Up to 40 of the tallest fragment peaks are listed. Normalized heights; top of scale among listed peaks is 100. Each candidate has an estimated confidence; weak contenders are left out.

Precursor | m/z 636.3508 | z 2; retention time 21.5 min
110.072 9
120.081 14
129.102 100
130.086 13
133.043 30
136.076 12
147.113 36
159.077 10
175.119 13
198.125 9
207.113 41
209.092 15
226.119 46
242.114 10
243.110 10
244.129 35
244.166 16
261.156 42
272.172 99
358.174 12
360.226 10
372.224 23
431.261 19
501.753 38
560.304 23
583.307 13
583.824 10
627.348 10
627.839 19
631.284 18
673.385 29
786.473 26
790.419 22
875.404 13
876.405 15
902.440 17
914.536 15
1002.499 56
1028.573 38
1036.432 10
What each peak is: [(129.102, "y(1)-H2O"), (130.086, "y(1)-NH3"), (147.113, "y(1)"), (226.119, "b(2)-H2O"), (244.129, "b(2)"), (261.156, "y(2)"), (358.174, "b(3)"), (360.226, "y(3)"), (431.261, "y(4)"), (560.304, "y(5)"), (627.348, "p-H2O 2+"), (627.839, "p-NH3 2+"), (673.385, "y(6)"), (786.473, "y(7)"), (914.536, "y(8)"), (1028.573, "y(9)")]
Match: DKNQLLEAVNK
Reliability: very high, 99%
Lower-ranked matches: none
Elemental formula: C54H94N16O19
Theoretical neutral mass: 1270.6881 Da
Mass error: -0.8 ppm
Explained intensity: 48%
Bond coverage: 9 of 10
Protein match: Small kinetochore-associated protein (KNSTRN, Q9Y448)
Residues the ladder does not order: D1-K2

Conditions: This sample is of Homo sapiens origin. Conditions of this sample: run type: fraction series; strain: Hep3B; material: cells; health: hepatocellular carcinoma; method: Q Exactive, data-dependent LC-MS/MS; fraction: fraction 2. Fragmentation technique: HCD.